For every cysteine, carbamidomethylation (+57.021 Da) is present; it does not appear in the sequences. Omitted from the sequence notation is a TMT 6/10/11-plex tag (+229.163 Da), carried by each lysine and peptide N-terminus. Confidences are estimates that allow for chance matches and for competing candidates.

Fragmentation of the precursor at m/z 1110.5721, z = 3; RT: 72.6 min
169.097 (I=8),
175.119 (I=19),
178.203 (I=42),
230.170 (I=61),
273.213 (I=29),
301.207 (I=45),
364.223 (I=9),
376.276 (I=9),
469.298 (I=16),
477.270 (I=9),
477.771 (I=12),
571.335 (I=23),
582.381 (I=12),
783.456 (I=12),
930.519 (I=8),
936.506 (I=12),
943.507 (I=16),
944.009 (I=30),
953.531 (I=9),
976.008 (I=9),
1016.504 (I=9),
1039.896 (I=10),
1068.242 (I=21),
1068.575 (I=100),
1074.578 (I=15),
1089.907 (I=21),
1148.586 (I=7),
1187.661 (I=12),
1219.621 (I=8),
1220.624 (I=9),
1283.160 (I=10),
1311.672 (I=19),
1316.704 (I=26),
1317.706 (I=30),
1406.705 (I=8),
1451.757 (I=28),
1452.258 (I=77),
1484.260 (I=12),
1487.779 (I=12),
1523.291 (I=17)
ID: APALGGSFSGLEPM[Oxidation]GLLWAM[Oxidation]EPERPLWR (confidence 0.90)
Elemental formula: C149[13C]4H234N37[15N]O41S2 | Precursor error: +0.2 ppm | Bond coverage: 12 of 27 | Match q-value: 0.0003 | From protein: Acyl-coenzyme A thioesterase 2, mitochondrial (Acot2, Q9QYR9) | Position in protein: 106-133 | Protein's organism: Mus musculus | Neutral mass: 3328.694 Da | Residues whose order the peaks leave open: P2-A3, G5-S7, S9-G10, P13-E21, P22-E23, P25-W27
Peak annotations: 230.170 -> intact tag, 301.207 -> b1, 1317.706 -> b12+i, 273.213 -> a1, 1316.704 -> b12, 571.335 -> y4, 175.119 -> y1, 469.298 -> b3, 1074.578 -> b10, 1187.661 -> b11, 936.506 -> y7-NH3, 582.381 -> b4, 783.456 -> b7, 477.270 -> y7²⁺, 953.531 -> y7, 364.223 -> y5²⁺, 930.519 -> b8

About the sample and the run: Organism of origin: Mus musculus. Recorded for this sample: run type: fraction series; material: liver; genotype: Hlcs floxed; time: 24 h fasted; tmt mix: eGFP-injected control and iCre-injected Hlcs liver knockout; fraction: 10. The proteins underwent trypsin digestion. Instrument used: Orbitrap Fusion Lumos. Fragmentation used: HCD.